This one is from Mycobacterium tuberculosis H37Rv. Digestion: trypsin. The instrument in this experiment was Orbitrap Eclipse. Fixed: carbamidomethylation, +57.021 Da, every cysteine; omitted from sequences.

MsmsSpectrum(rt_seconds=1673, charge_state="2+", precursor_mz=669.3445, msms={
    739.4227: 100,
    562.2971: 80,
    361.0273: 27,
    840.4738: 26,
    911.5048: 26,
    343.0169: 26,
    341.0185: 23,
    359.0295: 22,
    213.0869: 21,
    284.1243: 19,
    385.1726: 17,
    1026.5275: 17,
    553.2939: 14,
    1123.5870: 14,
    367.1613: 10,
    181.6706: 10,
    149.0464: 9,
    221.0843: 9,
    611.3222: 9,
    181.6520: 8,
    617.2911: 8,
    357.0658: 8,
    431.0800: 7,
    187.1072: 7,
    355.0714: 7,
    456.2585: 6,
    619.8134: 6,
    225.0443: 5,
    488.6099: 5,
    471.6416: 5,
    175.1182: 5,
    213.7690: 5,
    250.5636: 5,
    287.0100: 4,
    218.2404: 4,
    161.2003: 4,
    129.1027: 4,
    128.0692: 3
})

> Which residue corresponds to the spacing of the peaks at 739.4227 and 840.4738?
The spacing of 101.0511 matches threonine (T), whose residue mass is 101.0477.

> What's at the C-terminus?
Lysine (K).

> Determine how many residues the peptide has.
It contains 13 residues.

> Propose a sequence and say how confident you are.
VDPDATPGRPNAK
Reliability: 99%

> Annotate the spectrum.
739.4227 [y_7]; 840.4738 [y_8]; 911.5048 [y_9]; 456.2585 [y_9(2+)]; 1026.5275 [y_10]; 1123.5870 [y_11]; 562.2971 [y_11(2+)]; 619.8134 [y_12(2+)]; 129.1027 [y_1-H2O]; 553.2939 [y_11-H2O(2+)]; 187.1072 [a_2]; 213.0869 [int DP]; 284.1243 [int PDA]; 385.1726 [int PDAT]

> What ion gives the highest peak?
The identity of the m/z 739.4227 peak is y_7: the last 7 residues (PGRPNAK), charge 1+.